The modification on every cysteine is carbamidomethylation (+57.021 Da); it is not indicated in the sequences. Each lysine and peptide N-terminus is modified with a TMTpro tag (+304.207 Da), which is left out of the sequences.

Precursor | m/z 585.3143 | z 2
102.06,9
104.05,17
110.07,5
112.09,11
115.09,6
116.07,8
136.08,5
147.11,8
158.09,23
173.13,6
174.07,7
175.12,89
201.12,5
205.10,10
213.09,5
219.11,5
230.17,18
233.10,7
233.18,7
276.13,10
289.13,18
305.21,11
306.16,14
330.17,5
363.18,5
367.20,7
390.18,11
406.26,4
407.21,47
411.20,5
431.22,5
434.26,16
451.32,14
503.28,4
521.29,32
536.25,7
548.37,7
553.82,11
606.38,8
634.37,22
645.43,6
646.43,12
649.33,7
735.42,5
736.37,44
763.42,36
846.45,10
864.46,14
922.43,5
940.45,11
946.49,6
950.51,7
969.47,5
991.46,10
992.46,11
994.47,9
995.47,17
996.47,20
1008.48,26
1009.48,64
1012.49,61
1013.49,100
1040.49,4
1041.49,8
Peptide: ESIETMR (99%)
Modifications: only the fixed ones | Molecular formula: C42[13C]7H85N11[15N]2O17S | Monoisotopic mass: 1168.6083 Da | Precursor mass error: +4.9 ppm | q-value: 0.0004 | Source protein: Transmembrane emp24 domain-containing protein 1 (TMED1, Q13445) | Location: 156-162 | Measured neutral mass: 1168.614 Da | Residues whose order the peaks leave open: none
Marked peaks: 175.12 [y1] | 306.16 [y2] | 407.21 [y3] | 536.25 [y4] | 649.33 [y5] | 736.37 [y6] | 434.26 [b1] | 521.29 [b2] | 634.37 [b3] | 763.42 [b4] | 864.46 [b5] | 158.09 [y1-NH3] | 289.13 [y2-NH3] | 390.18 [y3-NH3] | 503.28 [b2-H2O] | 846.45 [b5-H2O] | 406.26 [a1] | 606.38 [a3] | 735.42 [a4] | 173.13 [int SI-CO] | 201.12 [int SI] | 205.10 [int TM-CO] | 233.10 [int TM] | 330.17 [int SIE] | 431.22 [int SIET] | 102.06 [E immonium] | 104.05 [M immonium] | 112.09 [R-NH3 immonium] | 305.21 [tag ion]

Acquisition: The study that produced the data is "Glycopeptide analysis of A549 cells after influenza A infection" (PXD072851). Digestion of the proteins employed trypsin. The spectra were recorded with HCD fragmentation.